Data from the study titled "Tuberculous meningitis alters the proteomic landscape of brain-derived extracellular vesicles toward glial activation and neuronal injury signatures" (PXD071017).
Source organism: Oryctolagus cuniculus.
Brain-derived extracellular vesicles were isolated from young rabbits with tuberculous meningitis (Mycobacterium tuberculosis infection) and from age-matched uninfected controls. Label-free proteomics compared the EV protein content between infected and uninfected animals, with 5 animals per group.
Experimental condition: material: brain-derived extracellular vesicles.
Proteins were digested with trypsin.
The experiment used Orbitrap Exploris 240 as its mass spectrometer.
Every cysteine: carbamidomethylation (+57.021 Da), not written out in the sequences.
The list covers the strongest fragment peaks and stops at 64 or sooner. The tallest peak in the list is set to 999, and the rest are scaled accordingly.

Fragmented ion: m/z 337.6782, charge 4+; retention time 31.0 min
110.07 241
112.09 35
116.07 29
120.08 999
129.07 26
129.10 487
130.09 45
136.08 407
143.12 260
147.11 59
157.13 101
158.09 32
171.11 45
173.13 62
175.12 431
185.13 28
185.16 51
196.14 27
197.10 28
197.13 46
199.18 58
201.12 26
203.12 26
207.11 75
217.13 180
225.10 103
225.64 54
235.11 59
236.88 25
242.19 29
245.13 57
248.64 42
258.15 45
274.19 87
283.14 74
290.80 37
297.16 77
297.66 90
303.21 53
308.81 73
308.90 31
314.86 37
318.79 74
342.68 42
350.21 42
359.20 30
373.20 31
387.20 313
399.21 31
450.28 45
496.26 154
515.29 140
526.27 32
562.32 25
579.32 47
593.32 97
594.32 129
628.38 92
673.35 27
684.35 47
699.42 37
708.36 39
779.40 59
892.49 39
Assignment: MVSHLAEEFKR selected as M+1
Probability: 0.90
Modifications: none | Calculated monoisotopic mass: 1345.6813 Da | Order not fixed by the main ion series: M1-H4
What each peak is:
110.07	immonium H
112.09	immonium R-17
120.08	immonium F
158.09	y1-17
175.12	y1
203.12	a2
217.13	y3-17(2+)
225.64	y3(2+)
303.21	y2
450.28	y3
579.32	y4
708.36	y5
779.40	y6
892.49	y7
Looks chimeric with: FYALKPDR, charge 3, m/z 337.19; its peaks: y3 387.20, y4 515.29, y5 628.38, y6 699.42